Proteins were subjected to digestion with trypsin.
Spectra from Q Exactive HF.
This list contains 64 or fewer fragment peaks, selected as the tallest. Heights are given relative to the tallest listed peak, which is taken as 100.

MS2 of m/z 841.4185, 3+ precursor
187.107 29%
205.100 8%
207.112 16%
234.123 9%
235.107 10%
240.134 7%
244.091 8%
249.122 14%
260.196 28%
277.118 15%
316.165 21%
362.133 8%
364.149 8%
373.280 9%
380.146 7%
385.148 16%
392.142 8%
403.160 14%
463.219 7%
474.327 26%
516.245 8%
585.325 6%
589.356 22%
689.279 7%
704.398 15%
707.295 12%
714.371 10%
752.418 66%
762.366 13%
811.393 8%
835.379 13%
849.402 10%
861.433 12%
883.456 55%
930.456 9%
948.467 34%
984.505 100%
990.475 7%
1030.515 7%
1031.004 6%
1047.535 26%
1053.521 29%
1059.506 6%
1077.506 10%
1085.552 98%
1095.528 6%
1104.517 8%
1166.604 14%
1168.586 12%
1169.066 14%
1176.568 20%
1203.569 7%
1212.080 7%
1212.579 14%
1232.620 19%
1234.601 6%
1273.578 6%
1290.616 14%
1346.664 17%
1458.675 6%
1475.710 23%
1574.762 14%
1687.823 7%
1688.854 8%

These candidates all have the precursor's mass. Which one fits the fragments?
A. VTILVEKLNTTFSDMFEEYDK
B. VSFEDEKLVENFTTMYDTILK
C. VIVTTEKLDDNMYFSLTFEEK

B, which is VSFEDEKLVENFTTMYDTILK. Match counts for b and y ions: 1 for A, 22 for B and 2 for C.

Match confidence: very strong, 99%
Assigned peaks:
- 187.107: b2
- 207.112: internal SF-CO
- 235.107: internal SF
- 244.091: internal EN
- 249.122: internal FT
- 260.196: y2
- 277.118: internal FE
- 316.165: b3-H2O
- 362.133: internal YDT-H2O
- 364.149: internal SFE
- 373.280: y3
- 380.146: internal YDT
- 392.142: internal FED
- 463.219: b4
- 474.327: y4
- 589.356: y5
- 689.279: b6-H2O
- 707.295: b6
- 752.418: y6
- 811.393: b14-H2O^2+
- 835.379: b7
- 883.456: y7
- 930.456: b8-H2O
- 948.467: b8
- 984.505: y8
- 1030.515: y17^2+
- 1047.535: b9
- 1085.552: y9
- 1176.568: b10
- 1203.569: y20-NH3^2+
- 1212.080: y20^2+
- 1212.579: y20^2+ isotope
- 1232.620: y10
- 1273.578: b11-NH3
- 1290.616: b11
- 1346.664: y11
- 1458.675: y12-NH3
- 1475.710: y12
- 1574.762: y13